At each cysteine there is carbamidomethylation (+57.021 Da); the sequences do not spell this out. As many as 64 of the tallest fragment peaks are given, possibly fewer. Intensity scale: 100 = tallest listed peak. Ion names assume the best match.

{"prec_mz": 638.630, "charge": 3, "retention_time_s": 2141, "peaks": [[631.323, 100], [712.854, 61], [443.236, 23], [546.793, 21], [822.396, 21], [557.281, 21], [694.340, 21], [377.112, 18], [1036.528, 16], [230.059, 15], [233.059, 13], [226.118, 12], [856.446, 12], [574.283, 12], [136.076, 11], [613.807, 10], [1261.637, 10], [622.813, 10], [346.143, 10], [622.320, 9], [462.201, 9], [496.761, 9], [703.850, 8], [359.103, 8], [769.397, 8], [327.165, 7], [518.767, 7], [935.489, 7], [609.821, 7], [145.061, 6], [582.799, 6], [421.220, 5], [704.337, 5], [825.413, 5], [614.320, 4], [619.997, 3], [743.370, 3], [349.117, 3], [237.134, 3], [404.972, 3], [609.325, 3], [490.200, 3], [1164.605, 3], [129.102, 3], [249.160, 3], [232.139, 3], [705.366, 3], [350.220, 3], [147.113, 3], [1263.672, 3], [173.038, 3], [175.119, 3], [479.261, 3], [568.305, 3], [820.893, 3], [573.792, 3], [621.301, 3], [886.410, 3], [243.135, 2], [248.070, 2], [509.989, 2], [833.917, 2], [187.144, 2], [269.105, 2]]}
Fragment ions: y1 175.119 | y2 232.139 | y4 443.236 | y5 557.281 | y6 694.340 | y7 822.396 | y8 935.489 | y9 1036.528 | y9^2 518.767 | y10^2 582.799 | y11 1261.637 | y11^2 631.323 | y12^2 712.854 | y13^2 769.397 | y14^2 833.917 | b2 248.070 | b3 377.112 | b4 490.200 | y10-18^2 573.792 | y10-17^2 574.283 | y11-18^2 622.320 | y11-17^2 622.813 | y12-18^2 703.850 | y12-17^2 704.337 | b2-18 230.059 | b3-18 359.103 | a3 349.117 | a4 462.201 | internal PQ 226.118 | internal EI 243.135 | internal PQT 327.165 | internal PQTIQ 568.305 | internal PQTIQH 705.366 | immonium Y 136.076
Best hit: SCEIYPQTIQHNPNGR
Estimated confidence: strong
Calculated monoisotopic mass: 1912.8850 Da
Matched intensity: 74%
From protein: Coatomer subunit beta' (COPB2, P35606)
Position in protein: 350-365
Precursor neutral mass: 1912.868 Da

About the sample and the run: The sample was obtained from Homo sapiens. Ions fragmented via HCD.